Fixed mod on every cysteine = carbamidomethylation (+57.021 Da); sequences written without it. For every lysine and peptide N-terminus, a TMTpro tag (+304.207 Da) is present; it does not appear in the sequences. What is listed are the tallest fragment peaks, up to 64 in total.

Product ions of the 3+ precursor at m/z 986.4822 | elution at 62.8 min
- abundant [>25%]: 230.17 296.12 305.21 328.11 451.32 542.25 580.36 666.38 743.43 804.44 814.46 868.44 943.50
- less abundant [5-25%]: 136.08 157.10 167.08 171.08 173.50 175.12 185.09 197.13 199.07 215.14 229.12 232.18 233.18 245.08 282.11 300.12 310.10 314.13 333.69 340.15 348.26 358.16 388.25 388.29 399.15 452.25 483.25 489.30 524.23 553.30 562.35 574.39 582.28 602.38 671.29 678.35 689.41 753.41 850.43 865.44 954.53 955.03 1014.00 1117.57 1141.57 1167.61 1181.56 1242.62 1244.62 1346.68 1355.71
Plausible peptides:
1. M(ox)TLSDPSELDELM(ox)SEEAYEK, 90%
Modifications: oxidation on M1 and oxidation on M13; Elemental formula: C113[13C]14H203N23[15N]4O48S2; Share of listed intensity explained: 74%; Bonds covered: 11 of 19; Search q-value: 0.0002
Peak assignments: imm. Y at 136.08 | internal-PS-CO at 157.10 | internal-PS-H2O at 167.08 | internal-PS at 185.09 | internal-TL-H2O at 197.13 | internal-TL at 215.14 | internal-LD at 229.12 | internal-DE at 245.08 | internal-SDP-H2O at 282.11 | internal-PSE-H2O at 296.12 | internal-SDP at 300.12 | intact tag at 305.21 | internal-PSE at 314.13 | internal-ELD-H2O at 340.15 | internal-ELD at 358.16 | y1 at 451.32 | b1 at 452.25 | b2-CH4SO at 489.30 | internal-PSELD at 542.25 | b2 at 553.30 | y2-H2O at 562.35 | y2 at 580.36 | b3-CH4SO at 602.38 | b3 at 666.38 | internal-PSELDE at 671.29 | b4-CH4SO at 689.41 | y3 at 743.43 | b4 at 753.41 | b5-CH4SO at 804.44 | y4 at 814.46 | b5-H2O at 850.43 | b5 at 868.44 | y5 at 943.50 | b8-CH4SO at 1117.57 | y7-H2O at 1141.57 | b8 at 1181.56 | y8-CH4SO at 1242.62 | y9-CH4SO at 1355.71

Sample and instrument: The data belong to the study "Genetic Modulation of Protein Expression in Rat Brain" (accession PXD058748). This one is from Rattus norvegicus. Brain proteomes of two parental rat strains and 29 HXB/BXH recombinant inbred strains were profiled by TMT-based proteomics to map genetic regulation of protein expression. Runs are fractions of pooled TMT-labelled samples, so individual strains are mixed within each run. Recorded for this sample: material: whole brain. The protease used was trypsin. The fragmentation method was HCD, and the measurements were made on Orbitrap Fusion.